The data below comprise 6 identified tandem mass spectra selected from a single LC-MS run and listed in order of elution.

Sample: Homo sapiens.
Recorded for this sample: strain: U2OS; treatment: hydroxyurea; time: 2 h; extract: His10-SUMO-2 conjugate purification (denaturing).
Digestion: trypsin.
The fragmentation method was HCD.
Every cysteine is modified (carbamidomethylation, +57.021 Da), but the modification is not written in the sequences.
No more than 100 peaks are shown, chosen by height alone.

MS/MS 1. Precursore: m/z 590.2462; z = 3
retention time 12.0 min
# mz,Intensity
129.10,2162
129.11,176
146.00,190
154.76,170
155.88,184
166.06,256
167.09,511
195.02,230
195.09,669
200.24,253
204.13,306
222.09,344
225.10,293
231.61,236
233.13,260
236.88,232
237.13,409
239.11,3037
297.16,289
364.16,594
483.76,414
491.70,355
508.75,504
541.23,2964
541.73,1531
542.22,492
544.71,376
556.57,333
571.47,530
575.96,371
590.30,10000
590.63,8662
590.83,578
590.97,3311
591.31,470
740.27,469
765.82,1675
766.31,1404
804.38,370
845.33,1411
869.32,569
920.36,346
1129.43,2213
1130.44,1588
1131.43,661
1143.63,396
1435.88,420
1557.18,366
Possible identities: {"THSGEKPYECSECGK": 0.90}
Precursor mass error: -1.4 ppm
Observed mass: 1767.717 Da
Order not shown by the fragments: S3-K6, P7-Y8, C10-E12, G14-K15
Fragment ions:
mz,ion
204.13,y(2)+
364.16,y(3)+
740.27,y(6)+
869.32,y(7)+
1129.43,y(9)+
765.82,y(13)++
556.57,y(14)+++
239.11,b(2)+
129.10,y(1)-H2O+

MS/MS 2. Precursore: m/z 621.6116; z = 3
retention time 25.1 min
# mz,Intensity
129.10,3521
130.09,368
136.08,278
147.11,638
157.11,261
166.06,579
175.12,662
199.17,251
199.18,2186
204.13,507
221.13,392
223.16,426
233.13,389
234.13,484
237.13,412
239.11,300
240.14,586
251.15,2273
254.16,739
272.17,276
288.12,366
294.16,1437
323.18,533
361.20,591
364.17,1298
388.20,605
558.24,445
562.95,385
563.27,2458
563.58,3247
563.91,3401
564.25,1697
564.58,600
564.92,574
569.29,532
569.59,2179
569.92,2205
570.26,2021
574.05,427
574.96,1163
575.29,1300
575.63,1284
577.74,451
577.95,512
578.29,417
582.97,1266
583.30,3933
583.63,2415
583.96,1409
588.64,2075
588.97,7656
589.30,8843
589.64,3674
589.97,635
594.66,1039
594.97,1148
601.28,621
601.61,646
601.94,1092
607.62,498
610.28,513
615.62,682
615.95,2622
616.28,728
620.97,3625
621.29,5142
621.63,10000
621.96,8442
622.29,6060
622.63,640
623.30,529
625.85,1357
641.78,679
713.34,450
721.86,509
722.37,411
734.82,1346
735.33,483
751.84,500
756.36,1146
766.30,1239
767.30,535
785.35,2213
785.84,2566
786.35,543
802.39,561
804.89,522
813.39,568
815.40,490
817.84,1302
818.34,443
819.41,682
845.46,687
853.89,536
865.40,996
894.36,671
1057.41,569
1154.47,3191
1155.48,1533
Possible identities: {"(carb)-IHTGEKPYQCNQCGK": 0.90}
Precursor mass error: -3.7 ppm
Observed mass: 1861.813 Da
Order not shown by the fragments: G4-E5, C10-Q12
Fragment ions:
mz,ion
147.11,y(1)+
204.13,y(2)+
364.17,y(3)+
766.30,y(6)+
894.36,y(7)+
1057.41,y(8)+
1154.47,y(9)+
577.74,y(9)++
641.78,y(10)++
734.82,y(12)++
785.35,y(13)++
853.89,y(14)++
569.59,y(14)+++
294.16,b(2)+
130.09,y(1)-NH3+
129.10,a(1)+
288.12,internal-TGE
136.08,immonium Y
569.92,y(14)+++ isotope
767.30,y(6)+ isotope
785.84,y(13)++ isotope
1155.48,y(9)+ isotope

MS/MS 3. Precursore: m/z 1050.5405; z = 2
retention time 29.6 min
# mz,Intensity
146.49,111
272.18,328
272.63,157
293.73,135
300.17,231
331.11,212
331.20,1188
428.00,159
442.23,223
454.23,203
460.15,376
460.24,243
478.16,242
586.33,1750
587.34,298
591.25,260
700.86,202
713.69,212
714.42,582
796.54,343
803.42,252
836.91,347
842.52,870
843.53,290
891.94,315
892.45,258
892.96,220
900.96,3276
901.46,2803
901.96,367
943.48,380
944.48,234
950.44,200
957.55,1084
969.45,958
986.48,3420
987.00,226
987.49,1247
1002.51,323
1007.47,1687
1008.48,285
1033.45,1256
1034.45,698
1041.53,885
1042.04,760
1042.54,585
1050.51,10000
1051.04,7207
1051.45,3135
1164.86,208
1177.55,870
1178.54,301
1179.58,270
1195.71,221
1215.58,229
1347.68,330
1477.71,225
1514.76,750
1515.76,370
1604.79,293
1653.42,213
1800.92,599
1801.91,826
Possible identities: {"WLPVQESSTDDKKPGERK": 0.90}
Precursor mass error: +0.8 ppm
Observed mass: 2099.066 Da
Order not shown by the fragments: W1-L2, P3-V4, Q5-E6, S7-D10, P14-K18
Fragment ions:
mz,ion
586.33,y(5)+
714.42,y(6)+
842.52,y(7)+
957.55,y(8)+
1347.68,y(12)+
1604.79,y(14)+
1800.92,y(16)+
900.96,y(16)++
300.17,b(2)+
1514.76,b(13)+
891.94,y(16)-H2O++
272.18,a(2)+
1041.53,precursor-H2O++
454.23,internal-PVQE
587.34,y(5)+ isotope
843.53,y(7)+ isotope
892.45,y(16)-H2O++ isotope
901.46,y(16)++ isotope
901.96,y(16)++ 2nd isotope
1042.04,precursor-H2O++ isotope
1042.54,precursor-H2O++ 2nd isotope
1515.76,b(13)+ isotope
1801.91,y(16)+ isotope

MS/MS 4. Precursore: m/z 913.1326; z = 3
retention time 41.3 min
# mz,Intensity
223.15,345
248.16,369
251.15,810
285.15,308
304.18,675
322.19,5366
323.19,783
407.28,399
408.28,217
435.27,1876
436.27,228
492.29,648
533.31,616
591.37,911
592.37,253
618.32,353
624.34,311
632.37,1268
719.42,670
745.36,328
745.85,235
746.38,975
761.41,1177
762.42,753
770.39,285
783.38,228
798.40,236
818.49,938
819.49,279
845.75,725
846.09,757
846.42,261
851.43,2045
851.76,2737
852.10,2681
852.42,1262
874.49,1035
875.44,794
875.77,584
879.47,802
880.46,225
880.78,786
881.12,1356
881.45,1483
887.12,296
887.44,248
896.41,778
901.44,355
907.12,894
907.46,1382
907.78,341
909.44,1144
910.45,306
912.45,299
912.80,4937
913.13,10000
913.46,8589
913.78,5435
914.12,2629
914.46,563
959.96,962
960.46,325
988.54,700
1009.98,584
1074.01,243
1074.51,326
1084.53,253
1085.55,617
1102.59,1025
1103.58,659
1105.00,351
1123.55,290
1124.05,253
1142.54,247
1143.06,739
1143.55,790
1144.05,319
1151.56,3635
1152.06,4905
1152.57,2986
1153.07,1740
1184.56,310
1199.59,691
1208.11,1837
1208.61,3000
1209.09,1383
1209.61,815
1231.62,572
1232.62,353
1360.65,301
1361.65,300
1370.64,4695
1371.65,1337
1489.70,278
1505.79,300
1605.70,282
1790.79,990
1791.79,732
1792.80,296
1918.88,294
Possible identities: {"LAHLGVQVKGEDEEENNLEVRETK selected as M+1": 0.90}
Observed mass: 2736.376 Da (M+1 peak)
Order not shown by the fragments: L1-A2, G10-D12, R21-E22, T23-K24
Fragment ions:
mz,ion
248.16,y(2)+
533.31,y(4)+
632.37,y(5)+
761.41,y(6)+
874.49,y(7)+
988.54,y(8)+
1102.59,y(9)+
1231.62,y(10)+
1360.65,y(11)+
1489.70,y(12)+
745.36,y(12)++
1790.79,y(15)+
1918.88,y(16)+
959.96,y(16)++
1151.56,y(20)++
1208.11,y(21)++
851.43,y(22)+++
322.19,b(3)+
435.27,b(4)+
492.29,b(5)+
591.37,b(6)+
719.42,b(7)+
818.49,b(8)+
624.34,b(12)++
1085.55,y(9)-NH3+
1142.54,y(20)-H2O++
1143.06,y(20)-NH3++
1199.59,y(21)-NH3++
304.18,b(3)-H2O+
407.28,a(4)+
907.12,precursor-NH3+++
912.80,precursor+++
223.15,internal-HL-CO
251.15,internal-HL
285.15,internal-GVQ
323.19,b(3)+ isotope
408.28,a(4)+ isotope
436.27,b(4)+ isotope
592.37,b(6)+ isotope
762.42,y(6)+ isotope
819.49,b(8)+ isotope
851.76,y(22)+++ isotope
852.10,y(22)+++ 2nd isotope
852.42,y(22)+++ 3rd isotope
907.46,precursor-NH3+++ isotope
913.13,precursor+++ isotope
913.46,precursor+++ 2nd isotope
960.46,y(16)++ isotope
1143.55,y(20)-NH3++ isotope
1144.05,y(20)-NH3++ 2nd isotope
1152.06,y(20)++ isotope
1152.57,y(20)++ 2nd isotope
1153.07,y(20)++ 3rd isotope
1208.61,y(21)++ isotope
1232.62,y(10)+ isotope
1361.65,y(11)+ isotope
1791.79,y(15)+ isotope
1792.80,y(15)+ 2nd isotope

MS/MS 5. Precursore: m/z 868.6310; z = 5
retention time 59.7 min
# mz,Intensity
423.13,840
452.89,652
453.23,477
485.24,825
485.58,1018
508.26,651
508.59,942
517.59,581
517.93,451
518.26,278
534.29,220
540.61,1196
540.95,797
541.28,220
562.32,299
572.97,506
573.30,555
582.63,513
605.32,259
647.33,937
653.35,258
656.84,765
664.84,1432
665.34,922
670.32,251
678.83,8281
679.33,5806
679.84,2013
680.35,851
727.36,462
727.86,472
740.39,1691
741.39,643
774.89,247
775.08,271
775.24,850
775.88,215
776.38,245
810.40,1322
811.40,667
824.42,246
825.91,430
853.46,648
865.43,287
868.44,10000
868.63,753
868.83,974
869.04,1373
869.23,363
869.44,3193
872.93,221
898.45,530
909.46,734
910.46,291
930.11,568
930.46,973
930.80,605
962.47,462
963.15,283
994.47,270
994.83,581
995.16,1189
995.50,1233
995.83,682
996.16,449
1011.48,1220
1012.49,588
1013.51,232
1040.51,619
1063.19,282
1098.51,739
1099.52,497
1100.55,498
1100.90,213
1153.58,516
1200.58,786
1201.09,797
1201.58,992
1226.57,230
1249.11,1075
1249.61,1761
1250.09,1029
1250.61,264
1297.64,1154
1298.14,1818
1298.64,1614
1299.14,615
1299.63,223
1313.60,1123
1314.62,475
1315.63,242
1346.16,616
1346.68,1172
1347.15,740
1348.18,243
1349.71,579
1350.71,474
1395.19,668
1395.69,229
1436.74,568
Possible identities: {"RGPSRYGPQYGHPPPPPPPPEYGPHADSPVLMVYGLDQSK selected as M+1": 0.90}
Observed mass: 4338.119 Da (M+1 peak)
Order not shown by the fragments: R1-H12, P19-A26, P29-V30, G35-K40
Fragment ions:
mz,ion
647.33,y(6)+
810.40,y(7)+
909.46,y(8)+
1040.51,y(9)+
1153.58,y(10)+
1349.71,y(12)+
1436.74,y(13)+
776.38,y(14)++
1200.58,y(22)++
1249.11,y(23)++
1297.64,y(24)++
865.43,y(24)+++
1346.16,y(25)++
962.47,y(27)+++
994.83,y(28)+++
678.83,b(12)++
452.89,b(12)+++
727.36,b(13)++
485.24,b(13)+++
775.88,b(14)++
517.59,b(14)+++
824.42,b(15)++
872.93,b(16)++
670.32,b(12)-NH3++
518.26,internal-PPPPE
453.23,b(12)+++ isotope
485.58,b(13)+++ isotope
517.93,b(14)+++ isotope
679.33,b(12)++ isotope
679.84,b(12)++ 2nd isotope
727.86,b(13)++ isotope
811.40,y(7)+ isotope
910.46,y(8)+ isotope
995.16,y(28)+++ isotope
995.50,y(28)+++ 2nd isotope
995.83,y(28)+++ 3rd isotope
1249.61,y(23)++ isotope
1298.14,y(24)++ isotope
1298.64,y(24)++ 2nd isotope
1299.14,y(24)++ 3rd isotope
1346.68,y(25)++ isotope
1350.71,y(12)+ isotope

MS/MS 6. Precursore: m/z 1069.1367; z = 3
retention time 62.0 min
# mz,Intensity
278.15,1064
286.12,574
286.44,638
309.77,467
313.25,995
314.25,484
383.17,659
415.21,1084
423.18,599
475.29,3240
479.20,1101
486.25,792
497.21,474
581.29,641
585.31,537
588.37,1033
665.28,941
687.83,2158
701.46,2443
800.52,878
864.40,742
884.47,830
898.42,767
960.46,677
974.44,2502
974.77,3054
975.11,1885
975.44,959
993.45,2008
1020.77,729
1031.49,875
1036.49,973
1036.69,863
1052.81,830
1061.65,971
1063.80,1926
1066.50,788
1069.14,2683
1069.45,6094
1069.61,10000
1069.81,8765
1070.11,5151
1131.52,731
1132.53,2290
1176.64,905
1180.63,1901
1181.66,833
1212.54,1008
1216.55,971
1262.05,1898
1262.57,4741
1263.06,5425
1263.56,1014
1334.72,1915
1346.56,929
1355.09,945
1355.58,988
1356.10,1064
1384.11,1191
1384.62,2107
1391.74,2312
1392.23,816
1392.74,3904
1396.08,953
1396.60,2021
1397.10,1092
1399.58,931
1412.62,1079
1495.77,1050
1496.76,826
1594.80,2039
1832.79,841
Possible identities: {"GGGGGPGGWTCGLCHSWFPERDEYVAHMK": 0.90}
Precursor mass error: +4.1 ppm
Observed mass: 3204.388 Da
Order not shown by the fragments: T10-C11, G12-F18, P19-Y24, M28-K29
Fragment ions:
mz,ion
278.15,y(2)+
415.21,y(3)+
486.25,y(4)+
585.31,y(5)+
687.83,y(11)++
1131.52,y(18)++
1262.05,y(20)++
1355.09,y(21)++
286.12,b(5)+
383.17,b(6)+
497.21,b(8)+
1396.08,b(26)++
974.44,y(8)-H2O+
1346.56,y(21)-NH3++
479.20,b(8)-H2O+
665.28,b(9)-H2O+
975.44,y(8)-H2O+ isotope
1355.58,y(21)++ isotope